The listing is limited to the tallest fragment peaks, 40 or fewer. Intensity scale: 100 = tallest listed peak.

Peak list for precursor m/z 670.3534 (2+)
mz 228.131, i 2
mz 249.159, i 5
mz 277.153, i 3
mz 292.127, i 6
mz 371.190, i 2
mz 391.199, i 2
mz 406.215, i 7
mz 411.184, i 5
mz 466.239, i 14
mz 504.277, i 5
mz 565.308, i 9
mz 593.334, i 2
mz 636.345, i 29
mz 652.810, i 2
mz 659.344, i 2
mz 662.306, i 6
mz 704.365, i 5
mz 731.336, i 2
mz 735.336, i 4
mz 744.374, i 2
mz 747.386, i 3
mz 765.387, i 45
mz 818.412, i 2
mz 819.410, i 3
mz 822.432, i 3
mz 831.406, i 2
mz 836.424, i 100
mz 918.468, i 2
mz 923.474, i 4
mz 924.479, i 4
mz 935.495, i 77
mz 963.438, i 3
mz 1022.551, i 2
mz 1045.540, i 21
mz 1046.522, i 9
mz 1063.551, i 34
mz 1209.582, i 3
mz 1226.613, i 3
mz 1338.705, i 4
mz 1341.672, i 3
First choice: LYQVAEAVYQR
Match confidence: 0.99
Mods: none | Formula: C61H94N16O18 | Monoisotopic mass: 1338.6932 Da | Precursor mass error: -0.7 ppm | Share of listed intensity explained: 85% | Protein match: Izumo sperm-egg fusion protein 4 (Izumo4, D3Z690) | Residues: 86-96
Fragment annotation: 249.16 a2 | 277.15 b2 | 292.13 int. YQ | 371.19 int. VAEA | 391.20 int. YQV | 466.24 y3 | 504.28 b4 | 565.31 y4 | 636.35 y5 | 704.37 b6 | 765.39 y6 | 818.41 y7-18 | 836.42 y7 | 918.47 y8-17 | 935.50 y8 | 1045.54 y9-18 | 1046.52 y9-17 | 1063.55 y9 | 1209.58 y10-17 | 1226.61 y10

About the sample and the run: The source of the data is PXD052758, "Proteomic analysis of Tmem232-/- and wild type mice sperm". Sample species: Mus musculus. Experimental condition: material: sperm from caudal epididymis; time: 8 weeks old; multiplexed genotypes: Tmem232 knockout and wild type. Digestion: trypsin. Data were collected on timsTOF Pro. Multiply charged fragments may be listed at their singly charged m/z, since the data were charge-deconvoluted.